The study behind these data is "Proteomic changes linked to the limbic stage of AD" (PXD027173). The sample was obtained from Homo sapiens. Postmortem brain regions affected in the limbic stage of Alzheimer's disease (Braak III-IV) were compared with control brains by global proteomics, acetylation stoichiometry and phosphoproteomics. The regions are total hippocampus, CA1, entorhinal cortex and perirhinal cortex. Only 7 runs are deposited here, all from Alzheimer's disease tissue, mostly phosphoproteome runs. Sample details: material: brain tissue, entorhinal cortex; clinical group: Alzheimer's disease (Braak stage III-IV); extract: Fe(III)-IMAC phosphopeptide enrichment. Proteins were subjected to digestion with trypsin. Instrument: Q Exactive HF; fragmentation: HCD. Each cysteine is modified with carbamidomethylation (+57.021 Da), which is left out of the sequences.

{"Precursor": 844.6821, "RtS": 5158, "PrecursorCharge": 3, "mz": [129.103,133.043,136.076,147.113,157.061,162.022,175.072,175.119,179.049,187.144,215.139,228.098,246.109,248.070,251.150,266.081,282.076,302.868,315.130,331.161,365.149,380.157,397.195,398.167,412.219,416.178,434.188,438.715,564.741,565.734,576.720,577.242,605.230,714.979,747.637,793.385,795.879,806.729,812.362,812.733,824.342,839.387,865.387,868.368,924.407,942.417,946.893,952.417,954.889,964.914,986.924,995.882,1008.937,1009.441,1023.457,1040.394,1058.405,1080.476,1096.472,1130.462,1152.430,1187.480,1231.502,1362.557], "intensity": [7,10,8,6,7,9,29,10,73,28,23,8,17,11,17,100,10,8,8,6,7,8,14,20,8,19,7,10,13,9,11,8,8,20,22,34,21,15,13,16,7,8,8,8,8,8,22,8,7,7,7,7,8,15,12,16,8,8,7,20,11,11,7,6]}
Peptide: TLS[Phospho]QSSESGTLSSGPPGHTM[Oxidation]EVSC (prob. 30%); TLSQSS[Phospho]ESGTLSSGPPGHTM[Oxidation]EVSC (prob. 20%); TLSQSSES[Phospho]GTLSSGPPGHTM[Oxidation]EVSC (prob. 15%); TLSQS[Phospho]SESGTLSSGPPGHTM[Oxidation]EVSC (prob. 15%); none of these (prob. 20%)
The peaks do not settle the modification site.
Neutral mass: 2531.024 Da
Matched peaks, assuming the first:
* 133.043 = C(cam) immonium
* 179.049 = y1
* 187.144 = a2
* 215.139 = b2
* 228.098 = int. SGT-H2O
* 246.109 = int. SGT
* 248.070 = y2-H2O
* 266.081 = y2
* 365.149 = y3
* 412.219 = b4-H3PO4
* 565.734 = y10²⁺
* 1040.394 = b10-H2O
* 1058.405 = b10
* 1130.462 = y10
* 1187.480 = y11